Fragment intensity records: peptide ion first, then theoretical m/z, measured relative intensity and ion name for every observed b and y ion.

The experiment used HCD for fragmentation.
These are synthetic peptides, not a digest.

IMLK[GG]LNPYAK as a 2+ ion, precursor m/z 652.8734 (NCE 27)
m/z 147.113 (37) [y1]  m/z 218.150 (17) [y2]
m/z 245.132 (62) [b2]  m/z 478.266 (45) [y4]
m/z 530.811 (100) [y8 2+]  m/z 592.309 (32) [y5]
m/z 596.331 (66) [y9 2+]  m/z 600.354 (15) [b4]
m/z 705.393 (75) [y6]  m/z 713.438 (16) [b5]
m/z 827.481 (16) [b6]  m/z 947.531 (78) [y7]
m/z 1060.615 (96) [y8]

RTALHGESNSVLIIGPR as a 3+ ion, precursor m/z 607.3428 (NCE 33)
m/z 175.119 (11) [y1]  m/z 272.172 (5) [y2]
m/z 290.172 (33) [b5 2+]  m/z 318.682 (36) [b6 2+]
m/z 329.193 (36) [y3]  m/z 383.204 (43) [b7 2+]
m/z 426.720 (20) [b8 2+]  m/z 442.277 (100) [y4]
m/z 483.741 (31) [b9 2+]  m/z 527.257 (61) [b10 2+]
m/z 555.361 (49) [y5]  m/z 576.791 (17) [b11 2+]
m/z 579.336 (27) [b5]  m/z 633.333 (15) [b12 2+]
m/z 636.358 (5) [b6]  m/z 668.445 (85) [y6]
m/z 689.875 (8) [y13 2+]  m/z 765.400 (7) [b7]
m/z 767.514 (24) [y7]  m/z 852.432 (5) [b8]
m/z 854.546 (24) [y8]  m/z 966.475 (6) [b9]
m/z 968.589 (16) [y9]  m/z 1053.507 (4) [b10]
m/z 1055.621 (20) [y10]  m/z 1152.576 (5) [b11]
m/z 1184.663 (5) [y11]  m/z 1241.685 (12) [y12]

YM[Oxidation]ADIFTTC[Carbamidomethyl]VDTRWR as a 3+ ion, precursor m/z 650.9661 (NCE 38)
m/z 175.119 (37) [y1]  m/z 309.677 (71) [y4 2+]
m/z 311.106 (42) [b2]  m/z 361.198 (22) [y2]
m/z 382.143 (5) [b3]  m/z 416.725 (5) [y6 2+]
m/z 496.740 (8) [y7 2+]  m/z 497.170 (9) [b4]
m/z 547.264 (16) [y8 2+]  m/z 597.788 (40) [y9 2+]
m/z 618.347 (64) [y4]  m/z 671.322 (76) [y10 2+]
m/z 727.864 (100) [y11 2+]  m/z 733.374 (10) [y5]
m/z 785.378 (41) [y12 2+]  m/z 820.896 (83) [y13 2+]
m/z 832.442 (7) [y6]  m/z 894.414 (2) [y14 2+]
m/z 992.473 (6) [y7]  m/z 1093.521 (5) [y8]
m/z 1194.568 (6) [y9]

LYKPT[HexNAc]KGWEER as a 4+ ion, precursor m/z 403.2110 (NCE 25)
m/z 175.119 (23) [y1]  m/z 277.155 (39) [b2]
m/z 304.162 (53) [y2]  m/z 403.718 (26) [b5 2+]
m/z 433.204 (43) [y3]  m/z 499.584 (8) [y10 3+]
m/z 603.293 (6) [y8 2+]  m/z 619.283 (28) [y4]
m/z 676.305 (100) [y5]  m/z 804.400 (44) [y6]

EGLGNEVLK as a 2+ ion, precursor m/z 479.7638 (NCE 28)
m/z 147.113 (37) [y1]  m/z 187.071 (10) [b2]
m/z 260.197 (25) [y2]  m/z 300.155 (2) [b3]
m/z 359.265 (10) [y3]  m/z 386.732 (19) [y7 2+]
m/z 415.243 (1) [y8 2+]  m/z 488.308 (18) [y4]
m/z 602.351 (22) [y5]  m/z 659.372 (100) [y6]
m/z 772.456 (13) [y7]  m/z 829.478 (8) [y8]